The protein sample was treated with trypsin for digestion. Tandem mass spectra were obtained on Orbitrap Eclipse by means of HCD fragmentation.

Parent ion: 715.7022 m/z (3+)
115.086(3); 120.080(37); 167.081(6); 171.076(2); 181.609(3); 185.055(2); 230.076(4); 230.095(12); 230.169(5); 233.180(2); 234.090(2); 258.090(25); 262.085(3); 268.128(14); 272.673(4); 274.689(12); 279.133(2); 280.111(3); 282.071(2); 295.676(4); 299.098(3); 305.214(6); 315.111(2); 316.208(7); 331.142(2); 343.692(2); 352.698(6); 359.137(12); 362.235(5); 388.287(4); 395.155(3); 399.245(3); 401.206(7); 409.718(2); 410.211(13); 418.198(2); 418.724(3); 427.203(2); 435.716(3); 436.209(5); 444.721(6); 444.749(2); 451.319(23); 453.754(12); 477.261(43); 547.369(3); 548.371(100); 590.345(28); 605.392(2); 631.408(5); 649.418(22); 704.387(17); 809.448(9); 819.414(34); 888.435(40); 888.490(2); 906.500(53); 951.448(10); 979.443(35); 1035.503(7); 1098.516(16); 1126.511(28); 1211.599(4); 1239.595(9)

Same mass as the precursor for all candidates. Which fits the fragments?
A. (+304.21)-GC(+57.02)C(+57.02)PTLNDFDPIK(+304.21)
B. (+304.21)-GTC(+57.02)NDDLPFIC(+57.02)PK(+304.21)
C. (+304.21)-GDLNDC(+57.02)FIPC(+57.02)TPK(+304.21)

(+304.21)-GDLNDC(+57.02)FIPC(+57.02)TPK(+304.21), option C.

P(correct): 99%
Interpreted peaks: [(120.080, "imm. F"), (230.076, "int(ND)"), (230.095, "int(PC(+57.02)-CO)"), (234.090, "int(C(+57.02)T-CO)"), (258.090, "int(PC(+57.02))"), (262.085, "int(C(+57.02)T)"), (274.689, "y2++"), (305.214, "tag ion"), (316.208, "y3-H2O++"), (359.137, "int(PC(+57.02)T)"), (362.235, "b1"), (444.749, "y5-H2O++"), (451.319, "y1"), (453.754, "y5++"), (477.261, "b2"), (548.371, "y2"), (590.345, "b3"), (631.408, "y3-H2O"), (649.418, "y3"), (704.387, "b4"), (809.448, "y4"), (819.414, "b5"), (888.490, "y5-H2O"), (906.500, "y5"), (951.448, "a6"), (979.443, "b6"), (1098.516, "a7"), (1126.511, "b7"), (1211.599, "a8"), (1239.595, "b8")]